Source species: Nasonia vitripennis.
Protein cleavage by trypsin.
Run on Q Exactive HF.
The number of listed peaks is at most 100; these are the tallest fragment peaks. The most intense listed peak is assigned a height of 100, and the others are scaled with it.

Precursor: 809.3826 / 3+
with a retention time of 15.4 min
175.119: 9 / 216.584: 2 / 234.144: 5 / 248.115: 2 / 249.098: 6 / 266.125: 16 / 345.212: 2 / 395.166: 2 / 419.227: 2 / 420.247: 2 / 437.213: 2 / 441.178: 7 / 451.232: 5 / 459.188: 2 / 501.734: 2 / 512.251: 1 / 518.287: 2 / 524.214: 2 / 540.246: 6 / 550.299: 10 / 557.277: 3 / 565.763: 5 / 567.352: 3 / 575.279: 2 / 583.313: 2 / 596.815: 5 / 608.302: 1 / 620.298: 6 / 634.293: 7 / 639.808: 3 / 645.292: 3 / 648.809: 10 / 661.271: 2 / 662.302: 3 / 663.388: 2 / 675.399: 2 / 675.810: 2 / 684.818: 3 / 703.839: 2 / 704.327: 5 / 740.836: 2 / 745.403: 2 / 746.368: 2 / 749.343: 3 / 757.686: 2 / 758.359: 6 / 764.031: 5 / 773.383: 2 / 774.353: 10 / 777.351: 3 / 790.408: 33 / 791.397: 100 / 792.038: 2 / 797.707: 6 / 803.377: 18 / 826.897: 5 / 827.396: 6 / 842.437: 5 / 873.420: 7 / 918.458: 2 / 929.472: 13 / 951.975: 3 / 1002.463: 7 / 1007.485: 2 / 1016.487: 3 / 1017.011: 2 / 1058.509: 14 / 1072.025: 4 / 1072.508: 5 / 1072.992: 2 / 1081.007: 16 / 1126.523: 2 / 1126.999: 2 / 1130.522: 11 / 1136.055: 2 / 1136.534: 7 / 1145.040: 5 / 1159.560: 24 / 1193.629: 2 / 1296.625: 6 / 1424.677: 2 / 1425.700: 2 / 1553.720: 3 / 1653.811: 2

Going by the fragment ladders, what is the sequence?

The precursor has m/z 809.3826 and charge 3+, which gives a neutral mass of 2425.126 Da.

From the C-terminus, the y series, with water plus one proton (19.018) as its origin:
y1 175.119: +156.101 = R
y? 842.437: +667.318 = an open gap
y? 929.472: +87.035 = S
y? 1058.509: +129.037 = E
y? 1159.560: +101.051 = T
y? 1296.625: +137.065 = H
y? 1424.677: +128.052 = Q
y? 1553.720: +129.043 = E
Last y ion to whole peptide (MH+): 872.41 = an open gap

The b series goes from the N-terminus, and its starting value is a proton (1.007):
b2 266.125: +265.118 = possibly H + Q (order not shown)
b3 395.166: +129.041 = E
b4 524.214: +129.048 = E
b5 661.271: +137.057 = H
b6 774.353: +113.082 = L/I
b7 873.420: +99.067 = V
b8 1002.463: +129.043 = E
b9 1130.522: +128.059 = Q

Reading, N- to C-terminus: [gap 265.118]EEHLVEQHTES[gap 667.318]R (unresolved stretches are given as masses). Read L as L or I.

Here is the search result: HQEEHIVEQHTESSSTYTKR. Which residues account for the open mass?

The gap of 265.118 is HQ, calculated 265.117.
The gap of 667.318 is SSTYTK, calculated 667.318.
The peptide's calculated mass is 2425.126 Da.

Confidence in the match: very strong
Assigned peaks:
175.119: y1+
248.115: b2-H2O+
249.098: b2-NH3+
266.125: b2+
395.166: b3+
437.213: b7++
501.734: b8++
524.214: b4+
550.299: y4-NH3+
565.763: b9++
634.293: b10++
639.808: y11-H2O++
648.809: y11++
661.271: b5+
675.810: b11-H2O++
684.818: b11++
703.839: y12-H2O++
704.327: y12-NH3++
749.343: b12++
774.353: b6+
803.377: parent-H2O+++
826.897: y14++
827.396: y14++ 13C
842.437: y7+
873.420: b7+
929.472: y8+
951.975: y16++
1002.463: b8+
1007.485: y17-H2O++
1016.487: y17++
1058.509: y9+
1072.508: y18-NH3++
1081.007: y18++
1126.523: b19++
1130.522: b9+
1136.534: y19-NH3++
1145.040: y19++
1159.560: y10+
1296.625: y11+
1424.677: y12+
1553.720: y13+